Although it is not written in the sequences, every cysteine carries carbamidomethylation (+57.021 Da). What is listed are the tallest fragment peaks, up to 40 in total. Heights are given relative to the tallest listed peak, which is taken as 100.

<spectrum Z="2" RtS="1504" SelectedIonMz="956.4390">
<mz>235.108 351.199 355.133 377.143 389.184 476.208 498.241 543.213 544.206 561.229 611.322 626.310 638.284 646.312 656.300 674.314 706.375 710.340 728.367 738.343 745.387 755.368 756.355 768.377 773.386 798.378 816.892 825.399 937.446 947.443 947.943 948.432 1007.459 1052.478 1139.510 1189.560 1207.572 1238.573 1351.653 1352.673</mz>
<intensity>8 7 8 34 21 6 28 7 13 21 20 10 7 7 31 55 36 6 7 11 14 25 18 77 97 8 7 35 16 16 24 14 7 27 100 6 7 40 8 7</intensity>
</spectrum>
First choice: FDNPSLVSDYYIM[Oxidation]FGK
P(correct): 0.90
Alternatives: none
Formula: C89H126N18O27S
Calculated mass: 1910.8761 Da
Explained intensity: 81%
Cleavages seen: 10 of 15
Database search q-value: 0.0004
Measured neutral mass: 1910.863 Da
Residues the ladder does not order: F1-D2, P4-S5, F14-K16
Marked peaks:
- 351.199: y3
- 498.241: y4
- 611.322: y5
- 937.446: y7
- 1052.478: y8
- 1139.510: y9
- 1238.573: y10
- 1351.653: y11
- 768.377: y13^2+
- 825.399: y14^2+
- 377.143: b3
- 561.229: b5
- 674.314: b6
- 773.386: b7
- 816.892: y14-NH3^2+
- 543.213: b5-H2O
- 544.206: b5-NH3
- 656.300: b6-H2O
- 755.368: b7-H2O
- 756.355: b7-NH3
- 235.108: a2
- 745.387: a7
- 947.443: precursor-H2O^2+
- 947.943: precursor-NH3^2+

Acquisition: The study covers Pichia kudriavzevii and Pichia kluyveri. Experimental condition: material: cells from culture; treatment: mono-culture. Cleavage enzyme: trypsin. Tandem mass spectra were obtained on timsTOF Pro.